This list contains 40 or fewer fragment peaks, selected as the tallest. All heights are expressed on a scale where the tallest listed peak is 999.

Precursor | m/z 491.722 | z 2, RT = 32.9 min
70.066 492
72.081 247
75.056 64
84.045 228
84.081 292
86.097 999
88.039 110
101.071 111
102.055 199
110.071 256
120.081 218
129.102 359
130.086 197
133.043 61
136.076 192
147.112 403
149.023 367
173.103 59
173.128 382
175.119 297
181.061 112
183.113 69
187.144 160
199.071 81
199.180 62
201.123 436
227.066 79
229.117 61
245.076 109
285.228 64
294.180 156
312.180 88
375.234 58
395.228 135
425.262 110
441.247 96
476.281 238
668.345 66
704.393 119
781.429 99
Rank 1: EDDEVTFK, probability 99%
Modifications: none | Monoisotopic mass: 981.4291 Da | Intensity explained: 37% | Stretches of unproven order: E1-D2, D3-V5
Identified fragments:
72.081	V immonium
84.045	E-H2O immonium
84.081	K-NH3 immonium
88.039	D immonium
102.055	a1
120.081	F immonium
129.102	y1-H2O
130.086	y1-NH3
147.112	y1
227.066	b2-H2O
245.076	b2
294.180	y2
395.228	y3
476.281	y4-H2O

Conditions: The biological source of the sample is Schistosoma mansoni. The sample: material: male head; time: adult, 45 days after mouse infection; sex: male. The proteins were cleaved with trypsin.